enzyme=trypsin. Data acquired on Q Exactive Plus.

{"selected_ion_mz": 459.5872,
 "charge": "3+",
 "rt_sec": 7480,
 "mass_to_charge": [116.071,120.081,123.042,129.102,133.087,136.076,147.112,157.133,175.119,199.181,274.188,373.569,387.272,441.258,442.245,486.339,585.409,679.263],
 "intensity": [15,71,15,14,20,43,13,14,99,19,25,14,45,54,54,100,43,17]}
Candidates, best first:
1. STM[Oxidation]VEDLVVLVR [99%]
Monoisotopic mass: 1375.7381 Da
Matched intensity: 49%
Bond coverage: 6 of 11
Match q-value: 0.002
Neutral mass: 1375.740 Da
Order not fixed by the main ion series: S1-D6
Labelled peaks: 486.339 y4, 175.119 y1, 387.272 y3, 585.409 y5, 274.188 y2, 679.263 b6